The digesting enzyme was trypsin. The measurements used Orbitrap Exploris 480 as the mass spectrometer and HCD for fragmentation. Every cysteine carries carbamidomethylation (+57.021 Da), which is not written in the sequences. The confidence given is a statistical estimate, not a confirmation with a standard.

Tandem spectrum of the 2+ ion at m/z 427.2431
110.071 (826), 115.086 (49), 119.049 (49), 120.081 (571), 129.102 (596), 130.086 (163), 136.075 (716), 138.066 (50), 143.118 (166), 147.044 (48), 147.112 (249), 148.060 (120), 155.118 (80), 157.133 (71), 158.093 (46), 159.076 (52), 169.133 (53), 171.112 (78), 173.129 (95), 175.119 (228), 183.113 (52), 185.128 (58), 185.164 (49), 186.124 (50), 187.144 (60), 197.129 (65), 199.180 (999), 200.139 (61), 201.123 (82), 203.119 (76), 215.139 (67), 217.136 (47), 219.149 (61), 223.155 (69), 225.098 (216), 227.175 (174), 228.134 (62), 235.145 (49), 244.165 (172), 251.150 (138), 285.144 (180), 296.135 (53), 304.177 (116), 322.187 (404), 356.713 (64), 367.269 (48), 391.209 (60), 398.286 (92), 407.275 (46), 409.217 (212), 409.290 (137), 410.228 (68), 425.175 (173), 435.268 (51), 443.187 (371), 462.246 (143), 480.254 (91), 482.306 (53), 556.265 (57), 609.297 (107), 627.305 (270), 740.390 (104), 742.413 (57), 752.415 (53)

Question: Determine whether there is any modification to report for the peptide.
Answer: No modification to report.

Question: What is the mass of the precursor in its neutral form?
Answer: Neutral mass = 2 × (m/z − 1.00728) = 852.472 Da.

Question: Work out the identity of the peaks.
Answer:
y1 +E	148.060
y4 +HSA	443.187
y5 +L	556.265
y6 +A	627.305
y7 +I	740.390
b2 +LI	227.175
y4-H2O	425.175
y6-H2O	609.297
a2	199.180
int HSA	296.135
int ALH	322.187
int ALHS	409.217
int IALH	435.268
imm H	110.071

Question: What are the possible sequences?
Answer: LIALHSAE [near certain]

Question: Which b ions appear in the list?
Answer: b2.

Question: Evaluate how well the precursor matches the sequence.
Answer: Against the calculated m/z of 427.2425, the error is +1.3 ppm.

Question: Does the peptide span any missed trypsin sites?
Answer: None.

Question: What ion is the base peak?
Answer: The peak at m/z 199.180 is the ion a2, which here means the first 2 residues (LI), charge 1+, minus CO.